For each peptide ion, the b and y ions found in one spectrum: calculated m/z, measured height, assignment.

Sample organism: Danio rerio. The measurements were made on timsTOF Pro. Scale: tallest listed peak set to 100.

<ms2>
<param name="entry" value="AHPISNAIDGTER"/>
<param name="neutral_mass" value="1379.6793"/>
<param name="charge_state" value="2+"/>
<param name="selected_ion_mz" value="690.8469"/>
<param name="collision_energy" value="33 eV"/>
<Mz>209.103 304.162 419.240 462.231 506.272 577.258 690.342 691.352 761.379 804.436 875.422 919.463 962.454 1075.538 1172.591</Mz>
<i>72.71 50.00 31.81 53.42 11.36 45.46 29.54 100.00 51.12 13.64 56.84 36.35 23.86 59.08 25.00</i>
<assignment>"b2" "y2" "b4" "y4" "b5" "y5" "y6" "b7" "y7" "b8" "y8" "b9" "y9" "y10" "y11"</assignment>
</ms2>

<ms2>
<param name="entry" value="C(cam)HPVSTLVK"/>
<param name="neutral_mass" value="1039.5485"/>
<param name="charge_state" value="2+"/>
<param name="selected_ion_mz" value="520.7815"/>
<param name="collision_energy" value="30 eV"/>
<Mz>246.181 298.097 359.265 395.150 494.218 547.345 581.250 646.413 682.298 743.466 795.382 880.525 894.450</Mz>
<i>14.44 30.37 20.37 19.63 11.11 29.25 26.29 16.30 21.48 100.00 29.64 15.93 9.26</i>
<assignment>"y2" "b2" "y3" "b3" "b4" "y5" "b5" "y6" "b6" "y7" "b7" "y8" "b8"</assignment>
</ms2>

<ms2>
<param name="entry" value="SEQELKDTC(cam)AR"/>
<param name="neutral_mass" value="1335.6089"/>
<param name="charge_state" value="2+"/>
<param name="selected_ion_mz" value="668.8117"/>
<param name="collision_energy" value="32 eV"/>
<Mz>217.082 345.140 406.187 474.183 507.234 587.267 622.261 715.362 750.356 830.389 863.440 992.483 1120.542 1162.505</Mz>
<i>24.17 34.16 45.83 100.00 69.19 20.00 91.65 16.66 96.68 17.50 75.00 27.49 25.83 19.17</i>
<assignment>"b2" "b3" "y3" "b4" "y4" "b5" "y5" "b6" "y6" "b7" "y7" "y8" "y9" "b10"</assignment>
</ms2>

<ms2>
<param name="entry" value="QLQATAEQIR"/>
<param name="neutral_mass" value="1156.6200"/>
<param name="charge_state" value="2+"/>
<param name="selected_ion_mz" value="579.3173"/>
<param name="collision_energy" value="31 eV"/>
<Mz>242.150 288.203 370.208 416.262 441.246 542.293 545.304 613.330 616.341 717.389 742.373 788.426 916.485 1029.569</Mz>
<i>14.98 16.61 22.16 15.97 2.93 5.86 51.81 6.51 100.00 76.22 6.51 85.64 41.04 5.86</i>
<assignment>"b2" "y2" "b3" "y3" "b4" "b5" "y4" "b6" "y5" "y6" "b7" "y7" "y8" "y9"</assignment>
</ms2>

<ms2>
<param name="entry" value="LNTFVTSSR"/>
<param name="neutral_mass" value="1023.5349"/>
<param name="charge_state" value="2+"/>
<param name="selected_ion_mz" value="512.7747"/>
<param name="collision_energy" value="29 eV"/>
<Mz>228.134 262.151 329.182 349.183 450.231 476.250 549.299 696.367 763.398 797.415 911.458</Mz>
<i>46.22 8.28 26.90 28.27 24.13 9.66 33.11 100.00 36.55 66.89 35.86</i>
<assignment>"b2" "y2" "b3" "y3" "y4" "b4" "y5" "y6" "b7" "y7" "y8"</assignment>
</ms2>

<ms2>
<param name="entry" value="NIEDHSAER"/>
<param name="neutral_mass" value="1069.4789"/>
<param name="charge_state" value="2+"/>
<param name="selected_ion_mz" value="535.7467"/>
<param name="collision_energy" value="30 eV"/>
<Mz>175.119 228.134 304.162 357.177 375.199 462.231 472.204 599.290 609.263 696.295 714.317 767.332 843.359 896.374 956.443</Mz>
<i>0.65 5.17 4.31 3.46 6.04 37.50 1.03 55.71 3.10 1.58 42.38 1.31 100.00 1.65 0.99</i>
<assignment>"y1" "b2" "y2" "b3" "y3" "y4" "b4" "y5" "b5" "b6" "y6" "b7" "y7" "b8" "y8"</assignment>
</ms2>

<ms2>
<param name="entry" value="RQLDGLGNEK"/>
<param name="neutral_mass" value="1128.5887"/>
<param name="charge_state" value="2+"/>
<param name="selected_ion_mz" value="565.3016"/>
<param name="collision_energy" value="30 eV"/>
<Mz>285.167 390.198 398.251 513.278 560.304 570.299 617.325 683.383 740.405 854.448 973.495 983.490</Mz>
<i>14.71 63.23 94.14 100.00 19.12 19.12 97.07 47.07 14.71 36.77 14.71 42.65</i>
<assignment>"b2" "y3" "b3" "b4" "y5" "b5" "y6" "b6" "b7" "b8" "y9" "b9"</assignment>
</ms2>

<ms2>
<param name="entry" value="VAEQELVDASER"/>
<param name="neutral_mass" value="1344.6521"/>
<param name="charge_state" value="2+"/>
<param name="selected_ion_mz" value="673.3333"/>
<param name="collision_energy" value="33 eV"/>
<Mz>300.155 304.162 391.194 428.214 462.231 557.257 577.258 670.341 676.326 769.409 789.410 884.436 918.453 1046.511 1175.554</Mz>
<i>95.21 7.14 40.48 84.13 95.21 100.00 46.02 15.87 8.73 57.96 25.39 7.14 26.98 35.72 30.96</i>
<assignment>"b3" "y2" "y3" "b4" "y4" "b5" "y5" "b6" "y6" "b7" "y7" "b8" "y8" "y9" "y10"</assignment>
</ms2>